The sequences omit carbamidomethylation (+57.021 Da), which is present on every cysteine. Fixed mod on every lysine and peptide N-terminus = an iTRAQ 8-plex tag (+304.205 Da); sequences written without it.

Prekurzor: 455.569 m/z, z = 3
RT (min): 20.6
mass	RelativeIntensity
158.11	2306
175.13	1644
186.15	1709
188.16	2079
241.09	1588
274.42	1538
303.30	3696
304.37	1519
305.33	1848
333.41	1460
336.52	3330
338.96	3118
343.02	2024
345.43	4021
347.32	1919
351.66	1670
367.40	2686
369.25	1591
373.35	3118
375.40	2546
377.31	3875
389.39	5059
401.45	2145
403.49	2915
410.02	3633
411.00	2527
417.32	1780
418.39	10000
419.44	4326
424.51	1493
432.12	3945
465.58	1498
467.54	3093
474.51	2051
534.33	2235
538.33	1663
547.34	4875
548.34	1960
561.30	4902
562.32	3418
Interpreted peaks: 158.11 y1-NH3 | 175.13 y1 | 303.30 y2 | 345.43 y5(2+) | 410.02 y6(2+) | 418.39 b1 | 432.12 y3 | 467.54 b5(2+) | 474.51 y7(2+) | 547.34 b2 | 548.34 b2 isotope | 561.30 y4
Sequence: IEEQEEQR
Confidence: 0.98
Other possibilities: nothing close
Monoisotopic mass: 1363.6886 Da
Share of listed intensity explained: 41%
Backbone bonds with an ion: 7 of 7
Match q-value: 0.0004
Precursor neutral mass: 1363.685 Da

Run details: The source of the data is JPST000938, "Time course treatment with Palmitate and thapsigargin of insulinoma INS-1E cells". Derived from Rattus rattus. Recorded for this sample: material: INS-1E insulinoma cells; strain: INS-1E. Enzyme: trypsin. Recorded with CID fragmentation (instrument: LTQ Orbitrap Velos). Fragment tolerance: 0.5 m/z.